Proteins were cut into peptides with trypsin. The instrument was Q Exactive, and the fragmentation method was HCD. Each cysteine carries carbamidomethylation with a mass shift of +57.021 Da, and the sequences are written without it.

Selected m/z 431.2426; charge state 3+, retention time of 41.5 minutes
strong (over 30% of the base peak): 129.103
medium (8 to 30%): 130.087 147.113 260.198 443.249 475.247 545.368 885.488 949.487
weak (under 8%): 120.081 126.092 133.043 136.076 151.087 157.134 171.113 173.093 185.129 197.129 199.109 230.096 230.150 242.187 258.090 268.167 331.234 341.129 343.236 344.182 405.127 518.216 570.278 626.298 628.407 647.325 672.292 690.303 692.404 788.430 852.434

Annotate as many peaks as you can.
[(129.103, "y1-H2O"), (147.113, "y1"), (130.087, "y1-NH3"), (885.488, "y8-CH4SO"), (949.487, "y8"), (260.198, "y2"), (475.247, "y8++"), (545.368, "y5"), (443.249, "y8-CH4SO++"), (331.234, "y3"), (242.187, "b2"), (628.407, "y6-CH4SO"), (133.043, "immonium C(cam)"), (405.127, "internal PCM(ox)"), (343.236, "b3"), (852.434, "y7"), (692.404, "y6")]

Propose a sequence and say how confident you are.
#1 IKTPCM(ox)LTAIK [0.99]

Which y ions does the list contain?
y1, y2, y3, y5, y6, y7 and y8.

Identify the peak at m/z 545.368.
m/z 545.368 = y5; the last 5 residues (LTAIK), charge 1+.

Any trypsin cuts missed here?
1 in total, after K2.